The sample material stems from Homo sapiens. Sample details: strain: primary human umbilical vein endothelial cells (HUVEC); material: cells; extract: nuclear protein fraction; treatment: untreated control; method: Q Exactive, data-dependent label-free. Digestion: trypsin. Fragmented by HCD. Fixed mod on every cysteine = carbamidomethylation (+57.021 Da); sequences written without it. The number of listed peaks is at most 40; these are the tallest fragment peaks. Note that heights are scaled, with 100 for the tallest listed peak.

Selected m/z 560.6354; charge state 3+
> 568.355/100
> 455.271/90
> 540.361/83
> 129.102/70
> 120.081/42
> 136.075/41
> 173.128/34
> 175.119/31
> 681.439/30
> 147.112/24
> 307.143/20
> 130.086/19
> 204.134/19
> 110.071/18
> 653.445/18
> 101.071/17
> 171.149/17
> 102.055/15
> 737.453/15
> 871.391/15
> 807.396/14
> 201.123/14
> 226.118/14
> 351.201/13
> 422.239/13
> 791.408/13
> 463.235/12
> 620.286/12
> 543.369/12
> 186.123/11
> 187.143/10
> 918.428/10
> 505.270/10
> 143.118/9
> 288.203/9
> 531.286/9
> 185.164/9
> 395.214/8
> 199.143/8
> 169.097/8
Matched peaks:
101.071 Q immonium
120.081 F immonium
129.102 y1-H2O
130.086 y1-NH3
147.112 y1
186.123 y2-H2O
204.134 y2
351.201 y3
422.239 y4
455.271 b4
540.361 a5
568.355 b5
653.445 a6
681.439 b6
807.396 y8-CH4SO
871.391 y8
Peptide call: RALNILQSTNM(+15.99)AFGK
ID confidence: 0.99
Mods: oxidation on M11
Formula: C72H122N22O22S
Error: +1.1 ppm
Intensity explained: 62%
Bond coverage: 8 of 14
Species: Homo sapiens